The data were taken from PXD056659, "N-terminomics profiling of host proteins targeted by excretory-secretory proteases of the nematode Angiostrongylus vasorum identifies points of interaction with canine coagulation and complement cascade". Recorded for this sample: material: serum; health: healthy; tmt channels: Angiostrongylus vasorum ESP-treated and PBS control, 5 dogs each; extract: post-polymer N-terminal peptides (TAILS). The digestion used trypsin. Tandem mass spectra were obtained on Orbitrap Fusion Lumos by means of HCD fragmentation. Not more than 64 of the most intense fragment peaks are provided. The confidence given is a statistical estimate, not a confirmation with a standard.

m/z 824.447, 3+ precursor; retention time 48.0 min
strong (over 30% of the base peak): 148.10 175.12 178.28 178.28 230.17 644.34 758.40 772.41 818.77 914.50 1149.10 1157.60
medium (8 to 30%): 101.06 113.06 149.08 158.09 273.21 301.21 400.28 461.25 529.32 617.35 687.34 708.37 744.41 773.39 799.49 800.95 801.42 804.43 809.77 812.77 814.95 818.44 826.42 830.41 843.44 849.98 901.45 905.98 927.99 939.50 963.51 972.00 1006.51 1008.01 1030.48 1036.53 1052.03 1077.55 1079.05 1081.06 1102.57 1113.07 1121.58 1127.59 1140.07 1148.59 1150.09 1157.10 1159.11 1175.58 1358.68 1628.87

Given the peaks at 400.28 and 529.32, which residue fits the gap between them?
The observed gap, 129.04, agrees with the residue mass of glutamate (E), 129.04.

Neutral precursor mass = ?
Subtract 1.00728 from the m/z and multiply the result by 3: 2470.319 Da.

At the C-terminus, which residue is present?
R, that is, arginine.

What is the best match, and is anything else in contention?
(+229.16)-AVEDEGAEQK(+229.16)IPEATNRR (confidence 0.99)

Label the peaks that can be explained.
175.12 y1
617.35 y5
843.44 y7
849.98 y13^2+
914.50 y14^2+
972.00 y15^2+
1036.53 y16^2+
301.21 b1
400.28 b2
529.32 b3
644.34 b4
773.39 b5
830.41 b6
901.45 b7
1030.48 b8
758.40 b10^2+
1628.87 b11
814.95 b11^2+
927.99 b13^2+
963.51 b14^2+
1149.10 b17^2+
158.09 y1-17
826.42 y7-17
939.50 y8-17
905.98 y14-17^2+
1077.55 y17-17^2+
273.21 a1
818.44 p-18^3+
818.77 p-17^3+
230.17 cleaved tag

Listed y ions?
y1, y5, y7, y13, y14, y15 and y16.

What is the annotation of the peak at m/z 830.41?
Ion: b6. m/z: 830.41. Corresponds to the first 6 residues (AVEDEG), charge 1+.

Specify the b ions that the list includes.
b1, b2, b3, b4, b5, b6, b7, b8, b10, b11, b13, b14 and b17.

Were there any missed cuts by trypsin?
2: after K10 and R17.